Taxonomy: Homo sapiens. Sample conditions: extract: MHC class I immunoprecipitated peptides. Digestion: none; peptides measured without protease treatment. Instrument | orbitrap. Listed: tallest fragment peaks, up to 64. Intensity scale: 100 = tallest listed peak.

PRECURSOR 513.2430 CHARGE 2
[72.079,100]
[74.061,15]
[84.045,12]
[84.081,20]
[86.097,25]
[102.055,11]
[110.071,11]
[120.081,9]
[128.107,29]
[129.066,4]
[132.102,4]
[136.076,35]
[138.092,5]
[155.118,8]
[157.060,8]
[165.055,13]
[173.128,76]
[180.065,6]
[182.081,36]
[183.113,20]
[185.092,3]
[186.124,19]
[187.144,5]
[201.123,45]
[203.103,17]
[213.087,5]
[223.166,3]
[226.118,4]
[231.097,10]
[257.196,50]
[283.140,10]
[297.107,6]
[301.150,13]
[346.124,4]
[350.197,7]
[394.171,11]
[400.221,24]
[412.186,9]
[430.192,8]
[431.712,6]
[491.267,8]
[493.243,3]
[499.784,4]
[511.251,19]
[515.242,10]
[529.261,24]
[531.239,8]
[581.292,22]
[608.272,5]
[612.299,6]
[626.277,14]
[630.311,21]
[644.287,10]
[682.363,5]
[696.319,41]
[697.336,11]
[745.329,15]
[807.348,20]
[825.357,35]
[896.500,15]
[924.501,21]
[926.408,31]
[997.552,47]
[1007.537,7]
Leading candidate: VTEDGKVDY (confidence 99%)
Mods: none; Elemental formula: C44H68N10O18; Monoisotopic mass: 1024.4713 Da; Precursor error: +0.1 ppm; Matched intensity: 59%; Taxon: Homo sapiens; Neutral mass: 1024.471 Da; Residues whose order the peaks leave open: G5-K6
Fragment ions:
72.079 → immonium V
74.061 → immonium T
84.045 → immonium E-H2O
84.081 → immonium K-NH3
102.055 → immonium E
136.076 → immonium Y
173.128 → a2
182.081 → y1
183.113 → b2-H2O
186.124 → int(GK)
201.123 → b2
203.103 → int(TE-CO)
213.087 → int(TE-H2O)
231.097 → int(TE)
297.107 → y2
301.150 → int(DGK)
346.124 → int(TED)
400.221 → int(DGKV)
430.192 → int(EDGK)
581.292 → y5
612.299 → b6-H2O
630.311 → b6
696.319 → y6
807.348 → y7-H2O
825.357 → y7
926.408 → y8